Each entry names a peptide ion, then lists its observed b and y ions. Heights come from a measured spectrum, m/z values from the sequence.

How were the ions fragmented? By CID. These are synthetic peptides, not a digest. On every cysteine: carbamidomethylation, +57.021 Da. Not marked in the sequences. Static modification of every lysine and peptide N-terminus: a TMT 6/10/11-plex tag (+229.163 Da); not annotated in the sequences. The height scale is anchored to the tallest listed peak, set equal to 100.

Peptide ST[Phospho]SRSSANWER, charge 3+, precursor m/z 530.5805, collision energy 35
498.216	100	b2
546.763	20	y9++
708.311	1	b10++
849.385	2	y7

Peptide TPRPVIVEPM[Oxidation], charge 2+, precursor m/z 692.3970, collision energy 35
263.106	22	y2
331.218	7	b1
390.750	1	b5++
447.292	3	b6++
496.826	9	b7++
561.348	100	b8++
584.372	3	b3
609.874	23	b9++
780.493	2	b5
893.577	7	b6
992.645	17	b7
1053.576	13	y9
1121.688	75	b8

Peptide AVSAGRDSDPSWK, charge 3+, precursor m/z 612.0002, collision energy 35
376.276	1	y1
443.751	1	b7++
544.780	100	b9++
562.355	1	y2
746.440	30	y4

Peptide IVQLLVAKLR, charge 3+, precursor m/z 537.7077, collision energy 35
175.119	15	y1
288.203	3	y2
323.234	3	y3++
343.254	24	b1
358.753	12	y4++
408.287	15	y5++
442.323	18	b2
464.829	18	y6++
521.371	21	y7++
570.381	44	b3
585.400	26	y8++
634.934	94	y9++
645.461	6	y3
662.460	47	b8++
683.465	65	b4
716.498	24	y4
719.002	100	b9++
796.549	32	b5
815.566	21	y5
895.618	6	b6
928.651	9	y6
966.655	3	b7
1041.735	3	y7